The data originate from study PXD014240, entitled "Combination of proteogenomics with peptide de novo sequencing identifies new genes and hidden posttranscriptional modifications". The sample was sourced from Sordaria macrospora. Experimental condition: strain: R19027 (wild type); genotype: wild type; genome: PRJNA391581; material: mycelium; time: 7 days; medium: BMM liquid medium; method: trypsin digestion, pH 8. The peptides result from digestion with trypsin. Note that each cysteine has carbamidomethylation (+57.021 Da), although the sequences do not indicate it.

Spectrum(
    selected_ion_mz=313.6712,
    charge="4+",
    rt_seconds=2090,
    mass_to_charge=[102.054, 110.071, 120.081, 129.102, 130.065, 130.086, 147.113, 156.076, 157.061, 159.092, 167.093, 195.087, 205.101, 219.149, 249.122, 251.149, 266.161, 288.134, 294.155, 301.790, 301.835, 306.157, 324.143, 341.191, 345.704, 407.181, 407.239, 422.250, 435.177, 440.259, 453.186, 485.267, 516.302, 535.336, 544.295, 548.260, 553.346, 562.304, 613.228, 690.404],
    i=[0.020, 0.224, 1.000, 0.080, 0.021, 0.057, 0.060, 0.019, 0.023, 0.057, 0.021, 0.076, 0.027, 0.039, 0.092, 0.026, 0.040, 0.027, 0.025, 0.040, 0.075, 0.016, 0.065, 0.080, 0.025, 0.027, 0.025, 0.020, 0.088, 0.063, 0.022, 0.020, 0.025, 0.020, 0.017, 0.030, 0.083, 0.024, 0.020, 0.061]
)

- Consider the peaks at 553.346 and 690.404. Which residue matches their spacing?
  A gap of 137.058 fits histidine (H), residue mass 137.059.

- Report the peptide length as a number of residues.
  Length: 10 residues.

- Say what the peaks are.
  147.11: y1 +K, 341.19: y3 +GH, 440.26: y4 +V, 553.35: y5 +L, 690.40: y6 +H, 345.70: y6++, 129.10: y1-H2O, 130.09: y1-NH3, 266.16: y2-H2O, 422.25: y4-H2O, 219.15: a2, 167.09: int GH-CO, 195.09: int GH, 251.15: int HL, 294.16: int VGH, 324.14: int WH, 407.24: int HLVG, 435.18: int EWH-H2O, 453.19: int EWH, 102.05: imm. E, 110.07: imm. H, 120.08: imm. F, 159.09: imm. W

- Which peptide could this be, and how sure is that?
  VFEWHLVGHK [0.99]

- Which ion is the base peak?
  The peak at m/z 120.081 is imm. F: the immonium ion of phenylalanine.

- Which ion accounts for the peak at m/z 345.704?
  Peak m/z 345.704 -> y6++: the last 6 residues (HLVGHK), charge 2+.

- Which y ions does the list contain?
  y1, y3, y4, y5 and y6.